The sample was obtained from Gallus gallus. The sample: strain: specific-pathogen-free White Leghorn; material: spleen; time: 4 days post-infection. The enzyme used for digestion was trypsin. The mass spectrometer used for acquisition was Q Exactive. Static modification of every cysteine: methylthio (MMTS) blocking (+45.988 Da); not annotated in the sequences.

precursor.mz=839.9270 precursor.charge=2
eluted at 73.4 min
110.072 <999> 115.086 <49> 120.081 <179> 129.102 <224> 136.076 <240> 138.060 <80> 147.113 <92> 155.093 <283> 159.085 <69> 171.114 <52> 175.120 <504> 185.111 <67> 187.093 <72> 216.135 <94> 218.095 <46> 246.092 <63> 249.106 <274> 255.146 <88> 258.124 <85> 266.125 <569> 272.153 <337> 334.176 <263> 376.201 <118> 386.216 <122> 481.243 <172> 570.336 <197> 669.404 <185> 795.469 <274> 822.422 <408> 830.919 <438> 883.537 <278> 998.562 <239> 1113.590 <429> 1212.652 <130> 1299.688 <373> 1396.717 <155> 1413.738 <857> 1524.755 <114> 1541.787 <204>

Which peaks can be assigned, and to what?
175.120 -> y1 | 386.216 -> y3 | 570.336 -> y5 | 669.404 -> y6 | 883.537 -> y8 | 998.562 -> y9 | 1113.590 -> y10 | 1212.652 -> y11 | 1299.688 -> y12 | 1413.738 -> y13 | 1541.787 -> y14 | 266.125 -> b2 | 255.146 -> y2-NH3 | 1396.717 -> y13-NH3 | 1524.755 -> y14-NH3 | 830.919 -> precursor-H2O²⁺ | 171.114 -> int VA | 110.072 -> imm. H

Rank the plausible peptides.
HQNSVDDTIVALNPR
Confidence: high, 99%

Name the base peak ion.
For m/z 110.072, the assignment is imm. H: the immonium ion of histidine.

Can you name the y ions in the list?
y1, y3, y5, y6, y8, y9, y10, y11, y12, y13 and y14.

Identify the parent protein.
Nuclear pore complex protein Nup98-Nup96 (NUP98, A0A8V0XI70), residues 682 to 696.